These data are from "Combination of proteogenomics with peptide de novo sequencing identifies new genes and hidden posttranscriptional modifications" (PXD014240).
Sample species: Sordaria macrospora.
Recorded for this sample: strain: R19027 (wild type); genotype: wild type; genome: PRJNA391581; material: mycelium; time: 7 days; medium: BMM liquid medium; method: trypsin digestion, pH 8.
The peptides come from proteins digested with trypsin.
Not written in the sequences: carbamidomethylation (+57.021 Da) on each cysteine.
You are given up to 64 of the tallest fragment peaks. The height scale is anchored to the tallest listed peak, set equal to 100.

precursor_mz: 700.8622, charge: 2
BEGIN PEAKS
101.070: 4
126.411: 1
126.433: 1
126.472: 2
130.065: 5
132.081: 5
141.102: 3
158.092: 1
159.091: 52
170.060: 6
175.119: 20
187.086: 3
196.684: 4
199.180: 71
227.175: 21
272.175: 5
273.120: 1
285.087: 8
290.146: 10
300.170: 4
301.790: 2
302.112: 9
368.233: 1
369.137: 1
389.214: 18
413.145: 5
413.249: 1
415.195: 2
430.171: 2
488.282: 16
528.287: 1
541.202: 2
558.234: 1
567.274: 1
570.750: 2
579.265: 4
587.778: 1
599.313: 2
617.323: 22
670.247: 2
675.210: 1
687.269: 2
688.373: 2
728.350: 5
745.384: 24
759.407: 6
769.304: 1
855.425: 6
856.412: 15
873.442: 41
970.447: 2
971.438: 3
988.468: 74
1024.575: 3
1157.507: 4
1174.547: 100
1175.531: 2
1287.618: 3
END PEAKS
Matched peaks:
101.070: imm Q
158.092: y1-NH3+
159.091: imm W
175.119: y1+
199.180: a2+
227.175: b2+
272.175: IW-CO internal
273.120: y2-NH3+
290.146: y2+
300.170: IW internal
302.112: WD internal
389.214: y3+
415.195: IWD internal
430.171: WDQ internal
488.282: y4+
558.234: WDQQ internal
579.265: y9-NH3++
587.778: y9++
599.313: y5-H2O+
617.323: y5+
728.350: y6-NH3+
745.384: y6+
855.425: y7-H2O+
856.412: y7-NH3+
873.442: y7+
971.438: y8-NH3+
988.468: y8+
1174.547: y9+
Assignment: IIWDQQEVVDR (confidence 0.99)
Elemental formula: C62H97N17O20; Calculated monoisotopic mass: 1399.7096 Da; Mass error: +0.2 ppm; Explained intensity: 87%; Bond coverage: 9 of 10; Source protein: Prolyl 4-hydroxylase alpha subunit domain-containing protein (SMACR_07835, A0A8S8ZQ74); Observed mass: 1399.710 Da